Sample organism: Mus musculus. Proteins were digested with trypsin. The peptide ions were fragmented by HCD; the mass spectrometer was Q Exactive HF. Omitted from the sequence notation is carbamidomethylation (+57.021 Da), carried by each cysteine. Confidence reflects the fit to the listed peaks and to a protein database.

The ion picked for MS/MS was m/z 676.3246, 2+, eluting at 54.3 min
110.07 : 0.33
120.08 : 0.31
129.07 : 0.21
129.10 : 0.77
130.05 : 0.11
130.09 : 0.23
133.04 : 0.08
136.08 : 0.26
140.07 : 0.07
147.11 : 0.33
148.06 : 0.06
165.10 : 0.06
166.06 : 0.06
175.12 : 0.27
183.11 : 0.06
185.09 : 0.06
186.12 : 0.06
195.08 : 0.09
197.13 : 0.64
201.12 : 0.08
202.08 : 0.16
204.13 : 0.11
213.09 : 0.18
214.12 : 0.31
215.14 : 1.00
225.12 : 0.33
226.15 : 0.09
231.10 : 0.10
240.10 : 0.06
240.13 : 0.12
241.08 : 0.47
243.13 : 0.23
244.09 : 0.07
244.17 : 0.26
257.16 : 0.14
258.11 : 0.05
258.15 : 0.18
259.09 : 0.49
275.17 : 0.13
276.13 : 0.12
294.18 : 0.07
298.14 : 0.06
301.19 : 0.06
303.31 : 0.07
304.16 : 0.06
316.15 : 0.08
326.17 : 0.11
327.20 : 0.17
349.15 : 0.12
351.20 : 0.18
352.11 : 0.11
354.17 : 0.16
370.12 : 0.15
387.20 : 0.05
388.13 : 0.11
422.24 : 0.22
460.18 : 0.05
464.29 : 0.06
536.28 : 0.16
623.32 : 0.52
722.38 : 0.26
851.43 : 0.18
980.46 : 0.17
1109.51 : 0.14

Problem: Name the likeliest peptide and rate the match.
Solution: ELEEEVSNFQK
How sure: confident, 99%

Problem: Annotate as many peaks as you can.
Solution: 147.11 (y1), 275.17 (y2), 422.24 (y3), 536.28 (y4), 623.32 (y5), 722.38 (y6), 851.43 (y7), 980.46 (y8), 1109.51 (y9), 243.13 (b2), 129.10 (y1-18), 130.09 (y1-17), 257.16 (y2-18), 258.15 (y2-17), 225.12 (b2-18), 354.17 (b3-18), 215.14 (a2), 298.14 (EVS-18 internal), 316.15 (EVS internal), 349.15 (SNF internal), 370.12 (EEE-18 internal), 388.13 (EEE internal), 120.08 (imm F)

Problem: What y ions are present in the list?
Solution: y1, y2, y3, y4, y5, y6, y7, y8 and y9.

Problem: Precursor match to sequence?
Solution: The theoretical m/z is 676.3224, which gives an error of +3.2 ppm.

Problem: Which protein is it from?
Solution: Septin-11 (Septin11, Q8C1B7), residues 387 to 397.

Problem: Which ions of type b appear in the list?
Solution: b2.